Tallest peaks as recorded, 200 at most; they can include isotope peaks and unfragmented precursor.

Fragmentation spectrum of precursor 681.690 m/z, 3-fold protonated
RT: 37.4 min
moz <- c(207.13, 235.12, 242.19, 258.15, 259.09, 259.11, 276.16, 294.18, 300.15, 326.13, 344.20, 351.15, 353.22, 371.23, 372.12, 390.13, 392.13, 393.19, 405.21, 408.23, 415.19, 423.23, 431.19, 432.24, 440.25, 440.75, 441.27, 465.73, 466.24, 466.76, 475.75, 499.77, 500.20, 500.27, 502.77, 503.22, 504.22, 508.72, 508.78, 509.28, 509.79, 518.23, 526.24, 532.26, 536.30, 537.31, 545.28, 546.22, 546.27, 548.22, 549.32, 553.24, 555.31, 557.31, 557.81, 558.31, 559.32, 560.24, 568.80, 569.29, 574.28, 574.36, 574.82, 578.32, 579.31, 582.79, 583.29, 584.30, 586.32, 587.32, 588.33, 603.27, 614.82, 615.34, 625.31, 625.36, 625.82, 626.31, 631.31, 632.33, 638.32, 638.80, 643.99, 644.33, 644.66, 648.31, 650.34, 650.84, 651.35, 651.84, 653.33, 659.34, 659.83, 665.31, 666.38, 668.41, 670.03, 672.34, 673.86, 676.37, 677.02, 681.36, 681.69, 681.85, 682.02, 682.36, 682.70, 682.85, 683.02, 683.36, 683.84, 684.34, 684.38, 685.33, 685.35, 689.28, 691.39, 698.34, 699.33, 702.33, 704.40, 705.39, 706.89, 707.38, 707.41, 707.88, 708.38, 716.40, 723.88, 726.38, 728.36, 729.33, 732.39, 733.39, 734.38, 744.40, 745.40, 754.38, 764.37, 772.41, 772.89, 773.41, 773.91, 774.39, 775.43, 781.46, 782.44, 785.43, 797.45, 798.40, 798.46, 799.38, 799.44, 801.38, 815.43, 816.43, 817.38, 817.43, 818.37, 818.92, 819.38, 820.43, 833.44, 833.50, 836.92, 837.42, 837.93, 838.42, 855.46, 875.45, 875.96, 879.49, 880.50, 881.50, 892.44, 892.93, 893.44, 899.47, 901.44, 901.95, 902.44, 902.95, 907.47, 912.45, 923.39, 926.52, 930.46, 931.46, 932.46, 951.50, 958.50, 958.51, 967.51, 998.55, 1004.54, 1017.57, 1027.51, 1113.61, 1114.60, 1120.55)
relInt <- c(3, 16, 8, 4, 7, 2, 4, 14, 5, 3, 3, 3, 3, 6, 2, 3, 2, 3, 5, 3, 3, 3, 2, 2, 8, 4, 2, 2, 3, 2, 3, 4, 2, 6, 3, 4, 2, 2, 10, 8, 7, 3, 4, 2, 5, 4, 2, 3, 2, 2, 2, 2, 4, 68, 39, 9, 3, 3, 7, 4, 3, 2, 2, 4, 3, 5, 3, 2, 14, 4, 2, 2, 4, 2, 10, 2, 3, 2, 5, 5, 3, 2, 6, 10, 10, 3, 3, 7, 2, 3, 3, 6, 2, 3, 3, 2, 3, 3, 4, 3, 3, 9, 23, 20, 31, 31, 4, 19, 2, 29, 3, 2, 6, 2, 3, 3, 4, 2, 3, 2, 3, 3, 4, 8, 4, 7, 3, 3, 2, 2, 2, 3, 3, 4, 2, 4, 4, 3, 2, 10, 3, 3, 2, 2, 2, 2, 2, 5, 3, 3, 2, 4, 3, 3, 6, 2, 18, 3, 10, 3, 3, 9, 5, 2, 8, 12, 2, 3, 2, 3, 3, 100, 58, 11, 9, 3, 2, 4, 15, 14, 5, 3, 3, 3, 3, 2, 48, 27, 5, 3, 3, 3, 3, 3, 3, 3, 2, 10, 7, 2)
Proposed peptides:
* LKEEMIADPHPVFLEFK	99%
PTMs: none; Formula: C96H147N21O26S; Calculated monoisotopic mass: 2042.0547 Da; Explained intensity: 58%; Precursor neutral mass: 2042.048 Da; Residues the ladder does not order: L1-K2, V12-F13, F16-K17
Peak assignments:
b2 242.19
int. EE 259.09
y2 294.18
int. IAD 300.15
int. PVF 344.20
b3-18 353.22
b3 371.23
int. EEM-18 372.12
int. EEM 390.13
y3-18 405.21
y3 423.23
y7^2+ 440.25
b8^2+ 465.73
y8-18^2+ 499.77
b4 500.27
int. EEMI 503.22
int. EEMI isotope 504.22
y8^2+ 508.78
y8^2+ isotope 509.28
y4 536.30
y9^2+ 557.31
y9^2+ isotope 557.81
b10-17^2+ 574.28
b10^2+ 582.79
b10^2+ isotope 583.29
int. PVFLE 586.32
y10^2+ 614.82
b5 631.31
y11^2+ 650.34
b12-17^2+ 672.34
precursor^3+ 681.69
precursor^3+ isotope 682.02
precursor^3+ 2nd isotope 682.36
precursor^3+ 3rd isotope 682.70
int. PHPVFL 691.39
y12^2+ 706.89
a6 716.40
b6-18 726.38
int. PVFLEF 733.39
b6 744.40
b13^2+ 754.38
y13^2+ 772.41
y6 782.44
b7-17 798.40
b7 815.43
b7 isotope 816.43
y14^2+ 836.92
y14^2+ isotope 837.42
y14^2+ 2nd isotope 837.93
b15^2+ 875.45
b15^2+ isotope 875.96
y7 879.49
y7 isotope 880.50
y7 2nd isotope 881.50
y15-18^2+ 892.44
y15-17^2+ 892.93
y15^2+ 901.44
y15^2+ isotope 901.95
y15^2+ 2nd isotope 902.44
y15^2+ 3rd isotope 902.95
b8-18 912.45
b8 930.46
b8 isotope 931.46
b8 2nd isotope 932.46
y8-18 998.55
b9 1027.51
y9 1113.61
y9 isotope 1114.60

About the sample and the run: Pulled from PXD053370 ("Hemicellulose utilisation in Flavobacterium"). Biological source: Flavobacterium sp. F52. Proteolytic enzyme: trypsin. The spectra were recorded on Orbitrap Fusion.